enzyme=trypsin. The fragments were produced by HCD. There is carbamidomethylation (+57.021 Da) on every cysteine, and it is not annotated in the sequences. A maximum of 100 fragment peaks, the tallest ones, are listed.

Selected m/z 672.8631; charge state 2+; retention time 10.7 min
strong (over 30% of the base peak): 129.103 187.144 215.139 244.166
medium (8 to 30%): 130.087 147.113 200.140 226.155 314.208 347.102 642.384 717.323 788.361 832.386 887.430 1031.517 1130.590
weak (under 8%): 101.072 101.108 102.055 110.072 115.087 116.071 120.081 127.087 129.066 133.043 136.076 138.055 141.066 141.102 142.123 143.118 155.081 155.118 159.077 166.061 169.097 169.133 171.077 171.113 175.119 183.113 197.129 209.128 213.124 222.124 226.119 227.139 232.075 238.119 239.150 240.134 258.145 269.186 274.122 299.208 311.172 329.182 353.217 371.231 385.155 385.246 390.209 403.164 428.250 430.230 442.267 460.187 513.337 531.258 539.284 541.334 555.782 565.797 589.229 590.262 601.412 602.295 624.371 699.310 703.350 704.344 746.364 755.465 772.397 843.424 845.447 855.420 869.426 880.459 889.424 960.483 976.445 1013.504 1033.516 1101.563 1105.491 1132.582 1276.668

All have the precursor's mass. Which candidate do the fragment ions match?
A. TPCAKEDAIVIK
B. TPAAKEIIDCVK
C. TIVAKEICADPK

TIVAKEICADPK (C).

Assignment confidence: almost certain
Assigned peaks: 244.166: y2 | 187.144: a2 | 129.103: y1-18 | 215.139: b2 | 147.113: y1 | 226.155: y2-18 | 314.208: b3 | 200.140: int(AK) | 1031.517: y9 | 642.384: b6 | 1130.590: y10 | 130.087: y1-17 | 832.386: y7 | 347.102: int(CAD) | 960.483: y8 | 143.118: int(VA-28) | 590.262: y5 | 703.350: y6 | 428.250: int(VAKE) | 624.371: b6-18 | 1101.563: b10 | 385.246: b4 | 1013.504: y9-18 | 460.187: int(ICAD) | 240.134: int(KE-18) | 101.108: imm. K | 755.465: b7 | 133.043: imm. C(cam) | 171.113: int(VA) | 299.208: int(VAK) | 385.155: int(EIC-18) | 329.182: int(AKE) | 442.267: int(AKEI) | 371.231: int(KEI) | 403.164: int(EIC) | 311.172: int(AKE-18) | 513.337: b5 | 102.055: imm. E | 565.797: y10^2+ | 232.075: int(CA) | 274.122: int(IC) | 197.129: b2-18 | 430.230: y4 | 227.139: y2-17 | 258.145: int(KE) | 353.217: int(KEI-18) | 531.258: int(KEIC)